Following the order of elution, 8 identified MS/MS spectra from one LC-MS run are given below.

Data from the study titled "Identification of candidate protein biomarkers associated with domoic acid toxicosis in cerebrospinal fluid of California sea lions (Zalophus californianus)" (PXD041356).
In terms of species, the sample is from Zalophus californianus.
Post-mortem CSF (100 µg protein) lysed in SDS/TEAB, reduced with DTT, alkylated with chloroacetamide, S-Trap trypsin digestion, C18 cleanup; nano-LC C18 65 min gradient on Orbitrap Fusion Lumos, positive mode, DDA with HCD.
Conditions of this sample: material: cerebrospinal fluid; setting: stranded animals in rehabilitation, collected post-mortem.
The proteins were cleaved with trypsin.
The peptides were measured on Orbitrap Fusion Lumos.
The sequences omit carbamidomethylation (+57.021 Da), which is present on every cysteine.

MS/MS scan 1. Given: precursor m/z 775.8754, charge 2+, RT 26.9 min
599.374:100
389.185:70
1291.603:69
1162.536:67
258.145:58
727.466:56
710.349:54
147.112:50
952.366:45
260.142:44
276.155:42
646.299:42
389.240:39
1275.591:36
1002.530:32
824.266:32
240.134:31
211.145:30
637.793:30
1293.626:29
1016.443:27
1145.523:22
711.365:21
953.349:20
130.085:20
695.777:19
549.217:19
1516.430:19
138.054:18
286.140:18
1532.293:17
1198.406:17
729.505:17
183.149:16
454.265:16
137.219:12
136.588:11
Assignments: {"y5": 599.374, "b3": 389.185, "y10": 1291.603, "y2-H2O": 258.145, "y6": 727.466, "y11++": 710.349, "y1": 147.112, "b7": 952.366, "b2": 260.142, "y2": 276.155, "y10++": 646.299, "y3": 389.240, "b10": 1275.591, "y8": 1002.530, "b6": 824.266, "internal-PL": 211.145, "y10-NH3++": 637.793, "y9-NH3": 1145.523, "y1-NH3": 130.085, "b4": 549.217, "internal-PL-CO": 183.149, "internal-DKPL": 454.265}
Candidates:
1. MKECCDKPLLEK (prob. 99%)
Chemical formula: C64H111N17O21S3
Cleavages seen: 9 of 11
Precursor neutral mass: 1549.736 Da

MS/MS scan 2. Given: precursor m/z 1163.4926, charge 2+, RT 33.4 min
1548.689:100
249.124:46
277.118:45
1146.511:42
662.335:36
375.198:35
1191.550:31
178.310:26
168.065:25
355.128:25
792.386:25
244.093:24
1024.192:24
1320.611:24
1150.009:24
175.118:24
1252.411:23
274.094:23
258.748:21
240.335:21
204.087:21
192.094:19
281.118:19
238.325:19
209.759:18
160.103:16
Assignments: {"y13": 1548.689, "a2": 249.124, "b2": 277.118, "y5": 662.335, "y10": 1191.550}
Candidates:
1. FEENEEPMETDQNAKEEEK (prob. 90%)
Chemical formula: C95H144N24O42S
Cleavages seen: 4 of 18
Precursor neutral mass: 2324.971 Da

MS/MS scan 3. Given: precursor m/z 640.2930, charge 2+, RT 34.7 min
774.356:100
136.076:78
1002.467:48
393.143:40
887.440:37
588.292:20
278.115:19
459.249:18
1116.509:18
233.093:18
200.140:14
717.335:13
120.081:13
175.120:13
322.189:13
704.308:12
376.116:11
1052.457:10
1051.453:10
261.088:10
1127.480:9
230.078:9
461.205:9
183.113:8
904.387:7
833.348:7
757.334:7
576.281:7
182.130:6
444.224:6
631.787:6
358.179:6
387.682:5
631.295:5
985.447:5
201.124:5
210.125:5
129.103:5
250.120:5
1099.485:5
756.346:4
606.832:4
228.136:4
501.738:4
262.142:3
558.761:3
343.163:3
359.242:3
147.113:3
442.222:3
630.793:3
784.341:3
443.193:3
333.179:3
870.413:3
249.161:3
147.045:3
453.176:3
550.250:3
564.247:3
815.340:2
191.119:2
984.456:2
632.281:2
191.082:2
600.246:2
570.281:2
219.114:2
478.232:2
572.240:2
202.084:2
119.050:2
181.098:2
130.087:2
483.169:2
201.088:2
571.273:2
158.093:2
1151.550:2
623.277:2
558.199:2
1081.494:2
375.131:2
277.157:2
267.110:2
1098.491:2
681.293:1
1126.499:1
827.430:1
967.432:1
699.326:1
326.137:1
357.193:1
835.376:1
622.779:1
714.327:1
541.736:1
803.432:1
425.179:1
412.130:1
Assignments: {"y6": 774.356, "Y immonium": 136.076, "y8": 1002.467, "b3": 393.143, "y7": 887.440, "y4": 588.292, "b2": 278.115, "y3": 459.249, "y9": 1116.509, "y5": 717.335, "F immonium": 120.081, "y1": 175.120, "y2": 322.189, "b3-NH3": 376.116, "b2-NH3": 261.088, "internal-ND": 230.078, "y6-NH3": 757.334, "y7++": 444.224, "y6++": 387.682, "y8-NH3": 985.447, "a2": 250.120, "y9-NH3": 1099.485, "y6-H2O": 756.346, "y8++": 501.738, "y9++": 558.761, "internal-NDL": 343.163, "y3-NH3": 442.222, "y7-NH3": 870.413, "internal-GEEH": 453.176, "y9-NH3++": 550.250, "y8-H2O": 984.456, "y4-H2O": 570.281, "internal-ND-CO": 202.084, "y1-NH3": 158.093, "b3-H2O": 375.131, "internal-EH": 267.110, "y9-H2O": 1098.491, "y5-H2O": 699.326}
Candidates:
1. YNDLGEEHFR (prob. 99%)
Chemical formula: C56H78N16O19
Cleavages seen: 9 of 9
Precursor neutral mass: 1278.571 Da

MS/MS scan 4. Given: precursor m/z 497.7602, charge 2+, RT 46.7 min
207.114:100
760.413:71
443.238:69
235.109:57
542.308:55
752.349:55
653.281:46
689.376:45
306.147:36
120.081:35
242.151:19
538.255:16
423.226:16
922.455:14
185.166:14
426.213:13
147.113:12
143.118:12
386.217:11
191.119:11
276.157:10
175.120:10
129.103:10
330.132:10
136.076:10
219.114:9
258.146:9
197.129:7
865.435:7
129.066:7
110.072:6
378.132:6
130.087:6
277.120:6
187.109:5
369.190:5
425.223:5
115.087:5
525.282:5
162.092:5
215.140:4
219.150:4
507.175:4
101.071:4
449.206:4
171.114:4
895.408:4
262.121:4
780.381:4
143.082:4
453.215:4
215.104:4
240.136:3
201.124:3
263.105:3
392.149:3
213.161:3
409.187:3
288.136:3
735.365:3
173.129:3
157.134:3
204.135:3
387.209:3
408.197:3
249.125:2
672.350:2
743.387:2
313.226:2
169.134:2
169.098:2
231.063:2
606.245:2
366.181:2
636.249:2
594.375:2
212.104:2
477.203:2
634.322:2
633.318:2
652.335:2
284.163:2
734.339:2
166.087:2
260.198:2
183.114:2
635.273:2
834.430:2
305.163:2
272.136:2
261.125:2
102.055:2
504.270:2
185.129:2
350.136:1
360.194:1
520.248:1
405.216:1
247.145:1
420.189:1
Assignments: {"a2": 207.114, "y7": 760.413, "y4": 443.238, "b2": 235.109, "y5": 542.308, "y6": 689.376, "b3": 306.147, "F immonium": 120.081, "y4-NH3": 426.213, "y3": 386.217, "internal-FA-CO": 191.119, "y1": 175.120, "internal-FA": 219.114, "y3-NH3": 369.190, "a4": 425.223, "y5-NH3": 525.282, "internal-FV-CO": 219.150, "b4": 453.215, "b3-H2O": 288.136, "y6-NH3": 672.350, "y7-NH3": 743.387, "internal-FAF": 366.181, "internal-PN": 212.104, "y2-NH3": 272.136, "internal-FV": 247.145}
Candidates:
1. SFAFVGPNR (prob. 99%)
Chemical formula: C46H67N13O12
Cleavages seen: 6 of 8
Precursor neutral mass: 993.506 Da
Looks chimeric with: AGLVDDFEK, charge 2, m/z 497.25; its peaks: b2 129.066, y1 147.113, b3 242.151, y2 276.157, y3 423.226, y4 538.255, y5 653.281, y6 752.349, y7 865.435, y8 922.455

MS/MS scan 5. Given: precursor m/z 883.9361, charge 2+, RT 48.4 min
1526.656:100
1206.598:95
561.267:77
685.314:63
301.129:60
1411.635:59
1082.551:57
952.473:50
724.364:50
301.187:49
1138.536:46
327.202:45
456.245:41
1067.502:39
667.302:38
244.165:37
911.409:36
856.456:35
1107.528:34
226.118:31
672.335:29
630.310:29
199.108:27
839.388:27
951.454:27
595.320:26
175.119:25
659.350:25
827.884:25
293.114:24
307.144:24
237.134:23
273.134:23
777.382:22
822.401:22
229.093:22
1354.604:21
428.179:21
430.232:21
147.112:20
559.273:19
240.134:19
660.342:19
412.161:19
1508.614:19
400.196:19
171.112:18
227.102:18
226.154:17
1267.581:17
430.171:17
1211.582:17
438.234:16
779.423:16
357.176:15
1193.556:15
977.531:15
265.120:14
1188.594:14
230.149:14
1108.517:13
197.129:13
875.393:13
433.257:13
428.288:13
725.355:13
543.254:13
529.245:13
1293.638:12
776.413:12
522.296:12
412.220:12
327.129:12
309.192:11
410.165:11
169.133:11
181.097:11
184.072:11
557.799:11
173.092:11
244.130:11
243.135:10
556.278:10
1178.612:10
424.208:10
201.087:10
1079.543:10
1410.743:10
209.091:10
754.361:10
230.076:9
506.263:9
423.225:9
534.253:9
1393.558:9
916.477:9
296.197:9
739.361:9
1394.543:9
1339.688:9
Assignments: {"b12": 1206.598, "y4": 561.267, "b7": 685.314, "y9": 1082.551, "internal-PTK": 327.202, "internal-PTKE": 456.245, "b7-H2O": 667.302, "b9": 911.409, "y7": 856.456, "b11": 1107.528, "b13++": 672.335, "internal-PEPVVH": 659.350, "b5": 428.179, "y5": 660.342, "internal-HYE-H2O": 412.161, "internal-VHY": 400.196, "internal-HYE": 430.171, "y10": 1211.582, "b12-H2O": 1188.594, "internal-PVVH": 433.257, "y4-H2O": 543.254, "internal-PEPVV": 522.296, "b4": 327.129, "internal-PTK-H2O": 309.192, "b5-H2O": 410.165, "y2-H2O": 243.135, "b6": 556.278, "y3": 424.208, "a11": 1079.543, "b3": 230.076, "internal-PEPV": 423.225, "internal-PVV": 296.197, "y11": 1339.688}
Candidates:
1. GGDPTKEPEPVVHYEI (prob. 99%)
Chemical formula: C79H119N19O27
Cleavages seen: 9 of 15
Precursor neutral mass: 1765.858 Da

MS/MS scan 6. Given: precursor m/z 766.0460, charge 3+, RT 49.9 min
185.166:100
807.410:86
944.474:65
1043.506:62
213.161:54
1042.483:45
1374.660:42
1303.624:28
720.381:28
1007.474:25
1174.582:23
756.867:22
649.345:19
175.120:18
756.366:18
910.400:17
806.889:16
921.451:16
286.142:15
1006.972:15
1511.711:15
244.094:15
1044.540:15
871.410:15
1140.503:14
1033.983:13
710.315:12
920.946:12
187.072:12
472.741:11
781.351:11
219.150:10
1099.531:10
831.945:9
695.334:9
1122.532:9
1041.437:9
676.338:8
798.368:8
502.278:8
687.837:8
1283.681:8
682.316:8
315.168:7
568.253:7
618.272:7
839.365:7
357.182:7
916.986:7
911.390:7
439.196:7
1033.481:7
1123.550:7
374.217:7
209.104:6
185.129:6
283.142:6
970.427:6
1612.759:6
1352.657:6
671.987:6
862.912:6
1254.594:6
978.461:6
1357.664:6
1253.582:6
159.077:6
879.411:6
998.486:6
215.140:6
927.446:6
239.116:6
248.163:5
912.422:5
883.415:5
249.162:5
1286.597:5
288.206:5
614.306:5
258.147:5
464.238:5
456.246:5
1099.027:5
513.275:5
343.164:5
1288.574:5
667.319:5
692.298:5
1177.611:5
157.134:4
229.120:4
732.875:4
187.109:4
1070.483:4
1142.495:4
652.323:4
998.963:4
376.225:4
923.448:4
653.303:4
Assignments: {"a2": 185.166, "y7": 807.410, "y8": 944.474, "b2": 213.161, "y19++": 1042.483, "y12": 1374.660, "y11": 1303.624, "y6": 720.381, "y18++ isotope": 1007.474, "y10": 1174.582, "y13++ isotope": 756.867, "y5": 649.345, "y1": 175.120, "y13++": 756.366, "y14++": 806.889, "y16++ isotope": 921.451, "y18++": 1006.972, "y13": 1511.711, "internal-AGD": 244.094, "y15++": 871.410, "y19-NH3++": 1033.983, "y16++": 920.946, "y8++": 472.741, "y20++ isotope": 1099.531, "b11": 1122.532, "y14-NH3++": 798.368, "y4": 502.278, "y12++": 687.837, "internal-ETHA": 439.196, "y19-H2O++": 1033.481, "y3": 374.217, "internal-HA": 209.104, "internal-LA": 185.129, "y14": 1612.759, "b13": 1352.657, "b12 isotope": 1254.594, "y17++": 978.461, "b12": 1253.582, "internal-SA": 159.077, "y8-NH3": 927.446, "internal-TH": 239.116, "y16-NH3++": 912.422, "y11-NH3": 1286.597, "b5": 456.246, "y20++": 1099.027, "y9-H2O++": 513.275, "internal-AGDV": 343.164, "internal-LA-CO": 157.134, "internal-VE": 229.120, "y11++": 652.323}
Candidates:
1. VLAGDVETHAEMVHSAFQAQR (prob. 99%)
Chemical formula: C98H154N30O32S
Cleavages seen: 19 of 20
Precursor neutral mass: 2295.116 Da

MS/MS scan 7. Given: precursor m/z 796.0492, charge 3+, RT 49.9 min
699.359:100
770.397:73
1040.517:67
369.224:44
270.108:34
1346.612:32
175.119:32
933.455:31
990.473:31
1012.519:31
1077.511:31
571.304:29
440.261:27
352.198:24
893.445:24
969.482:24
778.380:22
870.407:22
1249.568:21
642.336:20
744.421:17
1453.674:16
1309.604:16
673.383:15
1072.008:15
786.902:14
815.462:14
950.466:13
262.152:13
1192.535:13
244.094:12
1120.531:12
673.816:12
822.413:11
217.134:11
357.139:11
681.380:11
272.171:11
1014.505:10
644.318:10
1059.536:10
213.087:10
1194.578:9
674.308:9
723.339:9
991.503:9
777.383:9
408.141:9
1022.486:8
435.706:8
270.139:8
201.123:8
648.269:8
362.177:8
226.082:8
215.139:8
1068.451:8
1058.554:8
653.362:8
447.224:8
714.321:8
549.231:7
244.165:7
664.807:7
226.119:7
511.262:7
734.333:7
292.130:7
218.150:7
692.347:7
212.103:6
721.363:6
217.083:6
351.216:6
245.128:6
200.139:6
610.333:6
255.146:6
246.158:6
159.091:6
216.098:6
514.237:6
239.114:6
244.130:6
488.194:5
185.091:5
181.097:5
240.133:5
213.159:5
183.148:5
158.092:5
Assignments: {"y7": 699.359, "y8": 770.397, "b9": 1040.517, "y3": 369.224, "internal-PGD": 270.108, "y14": 1346.612, "y1": 175.119, "y9": 933.455, "y10": 990.473, "a9": 1012.519, "y11": 1077.511, "y5": 571.304, "y4": 440.261, "y3-NH3": 352.198, "b8": 969.482, "b7": 870.407, "y13": 1249.568, "y6": 642.336, "b14": 1453.674, "b12": 1309.604, "y12": 1192.535, "internal-DQ": 244.094, "b10-NH3": 1120.531, "y14++": 673.816, "a2": 217.134, "internal-PGDS": 357.139, "y2": 272.171, "b5": 644.318, "internal-PD": 213.087, "b11": 1194.578, "internal-PDQRPE": 723.339, "b9-H2O": 1022.486, "b7++": 435.706, "b6-H2O++": 362.177, "y14-H2O++": 664.807, "internal-APG": 226.119, "internal-QRPE": 511.262, "internal-GYA": 292.130, "y3-H2O": 351.216, "b2": 245.128, "y2-NH3": 255.146, "internal-DQ-CO": 216.098, "internal-PD-CO": 185.091, "y1-NH3": 158.092}
Candidates:
1. FPDQRPEVAPGDSGYAGAMAPPR (prob. 99%)
Chemical formula: C104H156N30O33S
Cleavages seen: 18 of 22
Precursor neutral mass: 2385.126 Da

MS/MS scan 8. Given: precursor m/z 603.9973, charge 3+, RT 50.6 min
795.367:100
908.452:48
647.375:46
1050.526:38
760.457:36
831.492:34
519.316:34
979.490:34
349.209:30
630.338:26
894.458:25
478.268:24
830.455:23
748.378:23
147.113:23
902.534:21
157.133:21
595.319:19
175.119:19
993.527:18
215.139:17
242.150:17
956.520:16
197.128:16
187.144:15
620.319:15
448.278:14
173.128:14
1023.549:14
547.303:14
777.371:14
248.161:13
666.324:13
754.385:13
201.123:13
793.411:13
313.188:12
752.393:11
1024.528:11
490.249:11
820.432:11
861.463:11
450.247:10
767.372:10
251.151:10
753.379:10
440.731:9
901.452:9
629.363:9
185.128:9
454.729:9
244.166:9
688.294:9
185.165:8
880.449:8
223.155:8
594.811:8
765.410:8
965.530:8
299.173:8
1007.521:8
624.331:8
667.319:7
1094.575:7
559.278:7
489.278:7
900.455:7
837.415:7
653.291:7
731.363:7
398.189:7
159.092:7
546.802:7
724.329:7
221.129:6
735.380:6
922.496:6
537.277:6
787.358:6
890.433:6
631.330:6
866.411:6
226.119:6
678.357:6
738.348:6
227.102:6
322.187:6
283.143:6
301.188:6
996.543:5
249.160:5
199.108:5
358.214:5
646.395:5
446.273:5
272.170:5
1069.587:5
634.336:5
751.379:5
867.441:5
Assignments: {"b8": 795.367, "b9": 908.452, "y6": 647.375, "b11": 1050.526, "y7": 760.457, "y8": 831.492, "y5": 519.316, "b10": 979.490, "y3": 349.209, "y1": 147.113, "y9": 902.534, "internal-IA-CO": 157.133, "b3": 242.150, "y4": 448.278, "internal-VT-CO": 173.128, "y2": 248.161, "b7": 666.324, "internal-VT": 201.123, "b4": 313.188, "b10++": 490.249, "y17-NH3++": 861.463, "b5": 450.247, "a8": 767.372, "y6-H2O": 629.363, "internal-IA": 185.128, "b9++": 454.729, "internal-QAV": 299.173, "b8++": 398.189, "b6": 537.277, "b9-H2O": 890.433}
Candidates:
1. AAVAHSEEIAALQAVTTK (prob. 99%)
Chemical formula: C78H132N22O27
Cleavages seen: 15 of 17
Precursor neutral mass: 1808.970 Da